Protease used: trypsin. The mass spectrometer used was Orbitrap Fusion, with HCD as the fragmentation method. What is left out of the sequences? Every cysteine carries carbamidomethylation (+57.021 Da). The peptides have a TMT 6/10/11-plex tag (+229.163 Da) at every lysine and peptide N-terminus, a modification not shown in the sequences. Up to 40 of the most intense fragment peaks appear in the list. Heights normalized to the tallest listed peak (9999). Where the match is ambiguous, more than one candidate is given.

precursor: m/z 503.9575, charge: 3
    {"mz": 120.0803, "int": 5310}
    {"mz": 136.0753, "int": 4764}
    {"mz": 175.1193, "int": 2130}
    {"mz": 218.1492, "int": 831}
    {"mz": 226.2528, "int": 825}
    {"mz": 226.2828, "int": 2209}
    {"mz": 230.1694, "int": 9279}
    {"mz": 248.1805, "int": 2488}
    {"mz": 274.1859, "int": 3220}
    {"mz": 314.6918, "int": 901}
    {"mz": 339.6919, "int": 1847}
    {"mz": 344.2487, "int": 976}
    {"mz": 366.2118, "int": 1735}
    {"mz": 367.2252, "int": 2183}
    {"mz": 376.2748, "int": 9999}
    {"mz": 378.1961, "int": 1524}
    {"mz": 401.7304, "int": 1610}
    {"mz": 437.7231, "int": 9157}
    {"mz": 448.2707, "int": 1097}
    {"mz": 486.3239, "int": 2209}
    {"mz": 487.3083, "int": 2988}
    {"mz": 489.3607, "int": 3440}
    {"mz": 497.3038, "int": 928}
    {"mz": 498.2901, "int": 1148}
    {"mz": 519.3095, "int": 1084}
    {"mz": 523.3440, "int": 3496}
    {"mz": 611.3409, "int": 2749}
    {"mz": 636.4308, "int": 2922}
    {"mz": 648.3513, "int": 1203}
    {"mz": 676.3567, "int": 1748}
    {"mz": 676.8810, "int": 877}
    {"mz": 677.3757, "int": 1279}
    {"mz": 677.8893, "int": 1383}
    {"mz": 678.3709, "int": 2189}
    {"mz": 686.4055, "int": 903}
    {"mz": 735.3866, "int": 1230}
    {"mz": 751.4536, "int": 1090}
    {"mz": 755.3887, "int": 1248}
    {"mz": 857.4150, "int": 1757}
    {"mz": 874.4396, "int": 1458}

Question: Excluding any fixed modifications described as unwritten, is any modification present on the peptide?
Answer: No reportable modification.

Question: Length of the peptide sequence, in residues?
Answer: 8 residues in total.

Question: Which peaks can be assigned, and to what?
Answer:
- 376.27: y(1)
- 230.17: tag ion
- 437.72: b(5)^2+
- 120.08: imm F
- 489.36: y(2)
- 636.43: y(3)
- 611.34: b(3)-NH3
- 367.23: y(4)-H2O^2+
- 857.42: b(5)-NH3
- 874.44: b(5)
- 751.45: y(4)
- 497.30: b(2)-NH3
- 314.69: b(3)^2+

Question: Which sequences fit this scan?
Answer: RQNMDFLK, 99%

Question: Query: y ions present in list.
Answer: y1, y2, y3 and y4.

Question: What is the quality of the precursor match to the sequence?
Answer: The computed m/z is 503.9586; the error is therefore -2.1 ppm.

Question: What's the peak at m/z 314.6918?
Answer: Identity of m/z 314.6918: b(3)^2+ - the first 3 residues (RQN), charge 2+.

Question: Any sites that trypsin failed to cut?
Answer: 1, located after R1.